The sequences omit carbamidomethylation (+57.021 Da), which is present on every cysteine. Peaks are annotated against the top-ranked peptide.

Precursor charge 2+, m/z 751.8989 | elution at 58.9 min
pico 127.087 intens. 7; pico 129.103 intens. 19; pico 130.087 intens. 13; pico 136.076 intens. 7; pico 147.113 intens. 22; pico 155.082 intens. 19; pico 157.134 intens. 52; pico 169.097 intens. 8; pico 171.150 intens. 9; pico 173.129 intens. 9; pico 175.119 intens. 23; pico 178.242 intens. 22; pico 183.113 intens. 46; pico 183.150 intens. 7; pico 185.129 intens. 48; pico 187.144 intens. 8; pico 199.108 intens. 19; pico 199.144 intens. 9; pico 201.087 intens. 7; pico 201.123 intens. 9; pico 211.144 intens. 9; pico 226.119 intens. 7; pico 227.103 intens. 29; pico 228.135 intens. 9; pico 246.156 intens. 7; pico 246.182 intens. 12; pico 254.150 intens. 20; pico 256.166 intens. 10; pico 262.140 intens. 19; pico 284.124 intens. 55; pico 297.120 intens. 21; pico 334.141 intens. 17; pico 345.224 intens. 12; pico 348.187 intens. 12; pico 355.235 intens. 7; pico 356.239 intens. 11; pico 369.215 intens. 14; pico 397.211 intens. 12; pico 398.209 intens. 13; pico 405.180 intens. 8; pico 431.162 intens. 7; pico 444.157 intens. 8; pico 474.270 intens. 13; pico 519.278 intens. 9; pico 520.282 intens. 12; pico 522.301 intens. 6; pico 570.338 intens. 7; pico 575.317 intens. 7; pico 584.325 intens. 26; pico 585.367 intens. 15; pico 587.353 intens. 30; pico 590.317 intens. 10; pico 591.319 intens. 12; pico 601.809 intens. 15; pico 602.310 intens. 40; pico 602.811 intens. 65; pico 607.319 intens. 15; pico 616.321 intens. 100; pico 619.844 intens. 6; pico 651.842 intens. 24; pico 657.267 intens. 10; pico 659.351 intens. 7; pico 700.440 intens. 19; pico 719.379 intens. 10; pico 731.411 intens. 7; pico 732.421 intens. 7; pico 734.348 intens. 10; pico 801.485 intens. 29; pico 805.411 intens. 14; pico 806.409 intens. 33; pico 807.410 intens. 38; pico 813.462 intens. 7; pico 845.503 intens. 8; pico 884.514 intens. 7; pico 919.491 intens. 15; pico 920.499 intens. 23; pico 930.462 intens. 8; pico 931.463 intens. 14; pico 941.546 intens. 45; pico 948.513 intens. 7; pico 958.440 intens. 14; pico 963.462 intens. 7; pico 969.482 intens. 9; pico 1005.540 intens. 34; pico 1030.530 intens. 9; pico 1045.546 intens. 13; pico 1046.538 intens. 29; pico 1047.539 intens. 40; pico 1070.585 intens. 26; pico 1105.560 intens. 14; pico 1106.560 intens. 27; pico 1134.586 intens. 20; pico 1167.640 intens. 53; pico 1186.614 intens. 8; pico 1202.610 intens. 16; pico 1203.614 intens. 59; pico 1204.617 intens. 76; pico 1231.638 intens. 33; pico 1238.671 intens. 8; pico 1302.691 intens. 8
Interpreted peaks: y1+ +R (175.12), y2+ +A (246.16), y3+ +V (345.22), y4+ +E (474.27), y5+ +L (587.35), y6+ +I (700.44), y7+ +T (801.49), y8+ +M(+15.99) (948.51), y9+ +G (1005.54), y10+ +E (1134.59), y11+ +P (1231.64), y11++ (616.32), y12+ +A (1302.69), y12++ (651.84), b2+ +VT (201.12), b4+ +AP (369.22), y9-CH4SO+ (941.55), y10-CH4SO+ (1070.59), y11-CH4SO+ (1167.64), y11-CH4SO++ (584.33), y11-H2O++ (607.32), y12-CH4SO+ (1238.67), y12-CH4SO++ (619.84), b2-H2O+ (183.11), b3-H2O+ (254.15), a2+ (173.13), int PEG (284.12), int PEGM(+15.99) (431.16)
Candidate sequences:
- VTAPEGM(+15.99)TILEVAR [near certain]
PTMs: oxidation on M7
Chemical formula: C64H111N17O22S
Precursor error: +1.5 ppm
Backbone bonds with an ion: 12 of 13
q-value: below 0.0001

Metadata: Sampled organism(s): Moorella thermoacetica ATCC 39073. Experimental condition: strain: ATCC 39073. The sample was digested using trypsin. Run on Orbitrap Fusion Lumos, fragmented with HCD.